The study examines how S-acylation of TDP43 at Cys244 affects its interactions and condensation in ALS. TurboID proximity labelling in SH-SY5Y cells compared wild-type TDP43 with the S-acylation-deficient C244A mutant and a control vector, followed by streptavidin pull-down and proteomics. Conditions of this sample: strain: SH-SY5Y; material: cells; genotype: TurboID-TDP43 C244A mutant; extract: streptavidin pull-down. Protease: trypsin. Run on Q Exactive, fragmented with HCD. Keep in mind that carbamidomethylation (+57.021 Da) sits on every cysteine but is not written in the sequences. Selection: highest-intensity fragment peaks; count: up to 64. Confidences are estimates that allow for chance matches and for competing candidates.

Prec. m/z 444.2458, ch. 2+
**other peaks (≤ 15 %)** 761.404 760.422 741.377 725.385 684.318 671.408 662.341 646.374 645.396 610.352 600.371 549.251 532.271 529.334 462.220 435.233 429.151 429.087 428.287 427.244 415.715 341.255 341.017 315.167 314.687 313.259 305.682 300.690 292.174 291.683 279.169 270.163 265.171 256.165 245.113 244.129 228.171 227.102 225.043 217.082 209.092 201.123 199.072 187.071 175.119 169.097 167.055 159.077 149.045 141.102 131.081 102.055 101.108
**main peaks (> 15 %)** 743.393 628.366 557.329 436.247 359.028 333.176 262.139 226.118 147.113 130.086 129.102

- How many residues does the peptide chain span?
  8 amino acid residues.

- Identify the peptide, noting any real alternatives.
  KPITDADK
Match confidence: 0.98
Not ruled out: none close

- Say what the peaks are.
  147.11: y1
262.14: y2
333.18: y3
549.25: y5
662.34: y6
741.38: b7
129.10: y1-H2O
130.09: y1-NH3
244.13: y2-H2O
245.11: y2-NH3
315.17: y3-H2O
101.11: a1

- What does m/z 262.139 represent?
  mz=262.139; ion=y2; description=the last 2 residues (DK), charge 1+

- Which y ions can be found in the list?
  y1, y2, y3, y5 and y6.